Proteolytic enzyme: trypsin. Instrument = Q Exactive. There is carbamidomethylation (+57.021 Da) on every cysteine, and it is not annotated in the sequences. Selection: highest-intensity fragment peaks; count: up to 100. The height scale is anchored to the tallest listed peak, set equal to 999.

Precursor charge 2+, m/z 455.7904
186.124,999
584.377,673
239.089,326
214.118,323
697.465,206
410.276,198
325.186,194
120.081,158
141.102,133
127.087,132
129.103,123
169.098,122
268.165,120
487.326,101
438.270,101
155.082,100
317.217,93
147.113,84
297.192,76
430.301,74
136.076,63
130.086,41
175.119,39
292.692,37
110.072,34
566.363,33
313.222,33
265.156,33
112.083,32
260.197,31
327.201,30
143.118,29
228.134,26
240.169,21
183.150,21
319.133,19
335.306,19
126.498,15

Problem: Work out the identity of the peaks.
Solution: internal-PG-CO (127.09) | y1-H2O (129.10) | y1-NH3 (130.09) | y1 (147.11) | internal-PG (155.08) | a2 (186.12) | b2 (214.12) | internal-GLG (228.13) | y2 (260.20) | internal-IPG (268.17) | y6^2+ (292.69) | y3 (317.22) | internal-PGLG (325.19) | b3 (327.20) | y4 (430.30) | internal-PGLGL (438.27) | y5 (487.33) | y6 (584.38) | y7 (697.47)

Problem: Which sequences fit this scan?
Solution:
* NVIPGLGLK, probability 99%

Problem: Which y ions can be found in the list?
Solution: y1, y2, y3, y4, y5, y6 and y7.